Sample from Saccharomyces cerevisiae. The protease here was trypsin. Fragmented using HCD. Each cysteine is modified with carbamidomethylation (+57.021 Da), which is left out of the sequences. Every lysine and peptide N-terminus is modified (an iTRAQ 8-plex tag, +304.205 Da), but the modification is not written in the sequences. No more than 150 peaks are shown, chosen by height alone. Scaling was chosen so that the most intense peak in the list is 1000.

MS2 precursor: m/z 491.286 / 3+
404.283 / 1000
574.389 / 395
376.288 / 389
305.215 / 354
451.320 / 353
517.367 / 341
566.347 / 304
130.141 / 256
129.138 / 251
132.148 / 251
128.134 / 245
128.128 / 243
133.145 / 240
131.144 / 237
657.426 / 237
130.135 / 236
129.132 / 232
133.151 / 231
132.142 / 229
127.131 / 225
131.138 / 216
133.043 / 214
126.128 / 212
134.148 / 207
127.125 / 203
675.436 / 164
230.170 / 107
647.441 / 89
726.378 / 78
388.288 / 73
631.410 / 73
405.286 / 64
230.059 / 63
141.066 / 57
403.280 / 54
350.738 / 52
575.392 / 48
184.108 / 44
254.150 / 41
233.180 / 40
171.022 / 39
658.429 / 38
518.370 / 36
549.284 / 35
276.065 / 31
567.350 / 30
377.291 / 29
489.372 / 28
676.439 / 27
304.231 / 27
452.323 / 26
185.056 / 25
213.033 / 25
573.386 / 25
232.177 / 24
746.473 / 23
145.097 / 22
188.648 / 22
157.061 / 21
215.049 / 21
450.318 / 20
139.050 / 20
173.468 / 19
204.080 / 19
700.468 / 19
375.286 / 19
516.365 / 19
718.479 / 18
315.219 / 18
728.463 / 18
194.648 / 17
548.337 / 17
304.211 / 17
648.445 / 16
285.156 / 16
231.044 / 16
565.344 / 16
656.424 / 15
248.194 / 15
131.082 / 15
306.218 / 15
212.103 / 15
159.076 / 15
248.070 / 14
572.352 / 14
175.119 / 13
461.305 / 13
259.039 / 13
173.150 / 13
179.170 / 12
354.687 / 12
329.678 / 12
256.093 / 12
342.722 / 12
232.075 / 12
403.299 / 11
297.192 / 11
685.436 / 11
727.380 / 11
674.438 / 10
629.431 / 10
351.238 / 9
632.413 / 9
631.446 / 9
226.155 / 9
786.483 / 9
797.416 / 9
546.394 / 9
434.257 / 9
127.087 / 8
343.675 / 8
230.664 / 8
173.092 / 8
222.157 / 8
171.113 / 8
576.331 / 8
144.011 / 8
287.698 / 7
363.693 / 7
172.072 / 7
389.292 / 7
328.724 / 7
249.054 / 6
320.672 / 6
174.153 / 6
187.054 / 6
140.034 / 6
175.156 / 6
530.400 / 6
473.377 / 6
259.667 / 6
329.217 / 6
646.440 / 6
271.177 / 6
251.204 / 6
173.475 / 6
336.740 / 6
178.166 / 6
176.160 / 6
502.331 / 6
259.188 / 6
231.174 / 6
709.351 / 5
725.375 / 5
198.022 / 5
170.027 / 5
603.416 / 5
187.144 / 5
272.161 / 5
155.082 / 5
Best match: VLGTACDK
Estimated probability: 99%
Modifications: only the fixed ones; Calculated mass: 1470.8326 Da; Share of listed intensity explained: 47%; Bonds covered: 7 of 7; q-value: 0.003; Order not fixed by the main ion series: none
What each peak is:
131.082	int. GT-28
133.043	immonium C(cam)
141.066	int. GT-18
145.097	int. TA-28
155.082	int. TA-18
159.076	int. GT
171.113	int. LG
173.092	int. TA
204.080	int. AC-28
232.075	int. AC
248.070	int. CD-28
254.150	int. LGT-18
272.161	int. LGT
276.065	int. CD
305.215	cleaved tag
306.218	cleaved tag+i
354.687	y3-18^2
363.693	y3^2
376.288	a1
377.291	a1+i
404.283	b1
405.286	b1+i
451.320	y1
452.323	y1+i
489.372	a2
517.367	b2
518.370	b2+i
546.394	a3
548.337	y2-18
566.347	y2
567.350	y2+i
574.389	b3
575.392	b3+i
647.441	a4
648.445	a4+i
657.426	b4-18
658.429	b4-18+i
675.436	b4
676.439	b4+i
709.351	y3-17
718.479	a5
726.378	y3
727.380	y3+i
728.463	b5-18
746.473	b5
797.416	y4